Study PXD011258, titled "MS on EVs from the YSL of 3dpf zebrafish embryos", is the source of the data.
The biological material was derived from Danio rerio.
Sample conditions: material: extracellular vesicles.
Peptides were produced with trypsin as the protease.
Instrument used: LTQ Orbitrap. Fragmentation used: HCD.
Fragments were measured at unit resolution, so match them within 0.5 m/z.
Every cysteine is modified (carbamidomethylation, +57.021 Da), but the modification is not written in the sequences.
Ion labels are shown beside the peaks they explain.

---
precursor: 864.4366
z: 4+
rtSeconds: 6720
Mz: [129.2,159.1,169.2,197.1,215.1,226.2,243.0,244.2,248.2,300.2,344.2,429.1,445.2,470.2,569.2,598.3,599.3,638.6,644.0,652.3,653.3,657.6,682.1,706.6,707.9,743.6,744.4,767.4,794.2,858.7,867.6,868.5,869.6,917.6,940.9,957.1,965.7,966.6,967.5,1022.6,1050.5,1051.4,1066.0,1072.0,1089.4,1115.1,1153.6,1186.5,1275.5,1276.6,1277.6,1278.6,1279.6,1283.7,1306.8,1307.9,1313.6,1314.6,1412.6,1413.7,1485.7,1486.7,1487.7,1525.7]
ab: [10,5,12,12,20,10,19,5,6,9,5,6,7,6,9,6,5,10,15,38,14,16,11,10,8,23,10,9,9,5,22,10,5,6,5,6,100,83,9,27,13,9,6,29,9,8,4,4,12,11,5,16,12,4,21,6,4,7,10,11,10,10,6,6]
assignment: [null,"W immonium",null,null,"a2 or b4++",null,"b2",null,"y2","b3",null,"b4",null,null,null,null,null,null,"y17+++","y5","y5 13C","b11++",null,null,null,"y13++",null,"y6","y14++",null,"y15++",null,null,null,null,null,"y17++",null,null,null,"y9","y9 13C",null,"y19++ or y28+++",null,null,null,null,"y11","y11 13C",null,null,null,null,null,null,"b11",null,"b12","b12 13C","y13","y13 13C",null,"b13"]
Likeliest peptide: IEGETWKPEDQVLPVFTPLPKPGEDPFCTK
ID confidence: almost certain
Chemical formula: C159H240N36O48S
Mass error: +0.2 ppm
Backbone bonds with an ion: 14 of 29
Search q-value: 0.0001
Organism: Danio rerio